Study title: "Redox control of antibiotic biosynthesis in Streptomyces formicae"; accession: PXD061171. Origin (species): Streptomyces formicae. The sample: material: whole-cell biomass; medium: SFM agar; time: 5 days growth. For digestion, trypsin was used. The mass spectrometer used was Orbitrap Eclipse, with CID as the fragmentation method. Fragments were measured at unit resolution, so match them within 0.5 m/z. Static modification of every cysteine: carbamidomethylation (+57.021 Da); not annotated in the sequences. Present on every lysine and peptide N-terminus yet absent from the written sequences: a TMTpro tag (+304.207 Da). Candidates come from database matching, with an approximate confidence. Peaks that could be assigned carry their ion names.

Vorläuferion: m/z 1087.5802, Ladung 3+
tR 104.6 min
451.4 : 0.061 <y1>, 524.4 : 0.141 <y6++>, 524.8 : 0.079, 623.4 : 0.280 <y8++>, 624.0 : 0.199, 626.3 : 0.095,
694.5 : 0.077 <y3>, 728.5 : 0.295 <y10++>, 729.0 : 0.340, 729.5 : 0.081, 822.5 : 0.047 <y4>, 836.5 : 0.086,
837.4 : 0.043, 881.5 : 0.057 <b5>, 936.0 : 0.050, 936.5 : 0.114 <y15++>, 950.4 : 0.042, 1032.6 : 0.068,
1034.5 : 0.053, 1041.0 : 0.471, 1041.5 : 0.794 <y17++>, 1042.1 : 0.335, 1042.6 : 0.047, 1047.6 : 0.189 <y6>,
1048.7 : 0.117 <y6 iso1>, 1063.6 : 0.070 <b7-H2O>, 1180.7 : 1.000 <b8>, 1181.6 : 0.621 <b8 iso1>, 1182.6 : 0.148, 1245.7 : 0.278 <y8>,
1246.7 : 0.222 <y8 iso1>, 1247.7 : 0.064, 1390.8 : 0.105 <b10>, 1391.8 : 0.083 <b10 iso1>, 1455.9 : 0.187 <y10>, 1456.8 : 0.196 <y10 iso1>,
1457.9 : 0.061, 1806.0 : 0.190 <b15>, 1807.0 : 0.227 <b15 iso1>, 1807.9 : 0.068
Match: AGDWFSLVPIGDDGAPLPTPQQGWK
P(correct): 0.90
Other possibilities: none
Modifications: only the fixed ones; Monoisotopic mass: 3259.7163 Da; Precursor mass error: +0.8 ppm; Intensity explained: 70%; Bond coverage: 9 of 24; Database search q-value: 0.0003; Species: Streptomyces formicae; Order taken from the database: A1-F5, S6-V8, P9-I10, G11-A15, P16-L17, P18-T19, P20-Q21, G23-W24